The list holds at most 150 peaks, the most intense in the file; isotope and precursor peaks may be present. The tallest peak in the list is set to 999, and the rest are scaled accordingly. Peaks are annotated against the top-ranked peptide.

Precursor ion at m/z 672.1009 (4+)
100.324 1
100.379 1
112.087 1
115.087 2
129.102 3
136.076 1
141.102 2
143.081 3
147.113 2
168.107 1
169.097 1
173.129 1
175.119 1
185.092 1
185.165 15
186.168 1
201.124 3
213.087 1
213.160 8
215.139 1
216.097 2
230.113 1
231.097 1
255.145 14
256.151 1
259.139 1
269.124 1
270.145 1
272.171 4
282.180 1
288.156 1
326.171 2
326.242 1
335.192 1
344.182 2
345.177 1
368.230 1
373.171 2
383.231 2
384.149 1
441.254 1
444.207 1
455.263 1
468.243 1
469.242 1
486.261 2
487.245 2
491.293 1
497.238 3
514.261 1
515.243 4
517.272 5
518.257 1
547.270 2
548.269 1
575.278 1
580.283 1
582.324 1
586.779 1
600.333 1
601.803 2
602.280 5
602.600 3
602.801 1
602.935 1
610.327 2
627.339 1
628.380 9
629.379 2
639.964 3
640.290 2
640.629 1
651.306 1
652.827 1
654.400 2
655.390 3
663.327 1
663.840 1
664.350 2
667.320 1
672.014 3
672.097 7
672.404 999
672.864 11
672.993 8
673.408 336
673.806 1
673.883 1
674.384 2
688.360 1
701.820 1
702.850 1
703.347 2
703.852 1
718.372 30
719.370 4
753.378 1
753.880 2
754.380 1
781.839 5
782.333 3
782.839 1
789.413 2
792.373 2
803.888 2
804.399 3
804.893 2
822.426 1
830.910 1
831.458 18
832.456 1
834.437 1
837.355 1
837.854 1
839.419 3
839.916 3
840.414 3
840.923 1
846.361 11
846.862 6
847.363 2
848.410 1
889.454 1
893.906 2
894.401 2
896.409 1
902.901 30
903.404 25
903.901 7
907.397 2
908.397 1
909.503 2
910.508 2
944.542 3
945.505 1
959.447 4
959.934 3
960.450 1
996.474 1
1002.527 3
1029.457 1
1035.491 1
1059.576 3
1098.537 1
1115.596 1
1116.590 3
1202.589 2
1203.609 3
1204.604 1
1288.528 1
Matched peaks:
  147.113 y1
  335.192 y3
  547.270 y5
  848.410 y8
  326.171 y9 3+
  1202.589 y11
  601.803 y11 2+
  702.850 y13 2+
  753.378 y14 2+
  803.888 y15 2+
  839.419 y16 2+
  169.097 b2
  282.180 b3
  909.503 b9
  455.263 b9 2+
  129.102 y1-H2O
  830.910 y16-NH3 2+
  582.324 b12-NH3 2+
  141.102 a2
  672.097 precursor 4+
  548.269 y5 isotope
  753.880 y14 2+ isotope
  754.380 y14 2+ 2nd isotope
  839.916 y16 2+ isotope
  840.414 y16 2+ 2nd isotope
  840.923 y16 2+ 3rd isotope
  910.508 b9 isotope
Best match: APIAEKEVAVATTTTPEKAETPN(+0.98)STK
Posterior probability: 0.75
Measured neutral mass: 2684.374 Da

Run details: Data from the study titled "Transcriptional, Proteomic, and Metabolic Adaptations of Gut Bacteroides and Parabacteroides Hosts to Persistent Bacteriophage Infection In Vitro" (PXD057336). Proteins were subjected to digestion with trypsin. Instrument and fragmentation method: Orbitrap Exploris 480, HCD.